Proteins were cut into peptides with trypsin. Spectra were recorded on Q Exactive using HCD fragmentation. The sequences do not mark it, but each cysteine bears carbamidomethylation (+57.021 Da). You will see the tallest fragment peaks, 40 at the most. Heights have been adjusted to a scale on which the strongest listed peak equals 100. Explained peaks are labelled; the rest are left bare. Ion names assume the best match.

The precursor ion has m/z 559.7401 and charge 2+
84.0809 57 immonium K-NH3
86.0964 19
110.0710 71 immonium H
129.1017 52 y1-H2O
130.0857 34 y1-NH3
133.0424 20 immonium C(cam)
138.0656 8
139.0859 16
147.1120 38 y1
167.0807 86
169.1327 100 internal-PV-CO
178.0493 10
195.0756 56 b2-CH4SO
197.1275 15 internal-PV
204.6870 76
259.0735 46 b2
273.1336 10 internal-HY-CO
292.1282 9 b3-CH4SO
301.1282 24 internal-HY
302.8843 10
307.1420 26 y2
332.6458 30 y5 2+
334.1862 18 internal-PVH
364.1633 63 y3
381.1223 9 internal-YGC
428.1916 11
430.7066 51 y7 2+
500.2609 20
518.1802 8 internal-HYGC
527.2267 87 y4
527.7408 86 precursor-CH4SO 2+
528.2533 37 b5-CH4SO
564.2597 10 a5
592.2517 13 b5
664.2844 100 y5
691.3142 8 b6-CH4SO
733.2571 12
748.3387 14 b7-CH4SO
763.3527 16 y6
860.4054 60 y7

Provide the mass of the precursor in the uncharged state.
Subtract 1.00728 from the m/z and multiply the result by 2: 1117.466 Da.

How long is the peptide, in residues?
Residues: 9.

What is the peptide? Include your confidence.
(pyro)-QM(ox)PVHYGCK (high, 99%)

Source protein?
2-oxoisovalerate dehydrogenase subunit alpha, mitochondrial (Bckdha, P50136), residues 187 to 195.